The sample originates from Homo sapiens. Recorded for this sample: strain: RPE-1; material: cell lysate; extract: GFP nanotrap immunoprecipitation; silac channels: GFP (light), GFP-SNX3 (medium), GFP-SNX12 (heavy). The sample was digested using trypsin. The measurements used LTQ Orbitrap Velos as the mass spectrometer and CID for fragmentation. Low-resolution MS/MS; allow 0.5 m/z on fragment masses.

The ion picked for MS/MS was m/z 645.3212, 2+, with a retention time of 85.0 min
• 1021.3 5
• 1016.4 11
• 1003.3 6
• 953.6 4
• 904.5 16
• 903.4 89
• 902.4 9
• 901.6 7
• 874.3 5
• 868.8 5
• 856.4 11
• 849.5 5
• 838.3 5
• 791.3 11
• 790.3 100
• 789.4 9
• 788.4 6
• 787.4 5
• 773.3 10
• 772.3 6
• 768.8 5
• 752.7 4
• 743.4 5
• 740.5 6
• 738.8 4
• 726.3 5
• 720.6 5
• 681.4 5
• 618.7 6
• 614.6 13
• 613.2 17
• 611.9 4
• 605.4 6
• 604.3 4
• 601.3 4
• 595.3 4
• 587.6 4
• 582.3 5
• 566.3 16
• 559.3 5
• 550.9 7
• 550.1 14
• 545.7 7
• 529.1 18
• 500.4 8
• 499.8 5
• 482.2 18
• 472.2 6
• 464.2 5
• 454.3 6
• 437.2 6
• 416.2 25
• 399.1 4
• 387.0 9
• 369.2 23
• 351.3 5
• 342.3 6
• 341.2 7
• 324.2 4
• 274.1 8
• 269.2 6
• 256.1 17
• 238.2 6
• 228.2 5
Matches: {"DGTILC[+57.0215]TLM[+15.9949]NK[+8.0142]": "99%"}
Monoisotopic mass: 1288.6247 Da | Order taken from the database: D1-T3, C6-T7, N10-K11
Peaks accounted for: 256.1 [b3-H2O] | 269.2 [y2] | 274.1 [b3] | 369.2 [b4-H2O] | 387.0 [b4] | 399.1 [y3-NH3] | 416.2 [y3] | 482.2 [b5-H2O] | 500.4 [b5] | 529.1 [y4] | 613.2 [y5-NH3] | 743.4 [b7-H2O] | 772.3 [y6-H2O] | 773.3 [y6-NH3] | 790.3 [y6] | 791.3 [y6 isotope] | 856.4 [b8-H2O] | 874.3 [b8] | 903.4 [y7] | 904.5 [y7 isotope] | 1016.4 [y8] | 1021.3 [b9]